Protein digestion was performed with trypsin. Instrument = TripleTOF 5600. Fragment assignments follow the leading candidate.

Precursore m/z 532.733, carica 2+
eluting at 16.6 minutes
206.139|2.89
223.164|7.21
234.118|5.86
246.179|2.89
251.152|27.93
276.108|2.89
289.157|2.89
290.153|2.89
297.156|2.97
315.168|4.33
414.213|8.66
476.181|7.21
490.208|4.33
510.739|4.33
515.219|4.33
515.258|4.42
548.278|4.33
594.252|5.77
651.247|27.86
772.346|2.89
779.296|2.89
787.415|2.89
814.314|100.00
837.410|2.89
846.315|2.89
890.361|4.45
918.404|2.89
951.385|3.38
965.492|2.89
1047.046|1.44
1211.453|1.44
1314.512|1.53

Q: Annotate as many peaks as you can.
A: 814.314 is y7; 251.152 is b2; 651.247 is y6; 414.213 is b3; 476.181 is y8++; 890.361 is b8; 951.385 is y8

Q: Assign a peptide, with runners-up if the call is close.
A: LHYGSC[Carbamidomethyl]GDR
Confidence: 99%

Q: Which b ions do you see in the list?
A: b2, b3 and b8.

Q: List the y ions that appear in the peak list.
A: y6, y7 and y8.

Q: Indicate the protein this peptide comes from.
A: Methyltransferase type 11 domain-containing protein (GSONMT00025868001, A0A060XE14), residues 147 to 155; number of other genes with the same peptide: 2.

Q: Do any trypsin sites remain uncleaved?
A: No missed sites.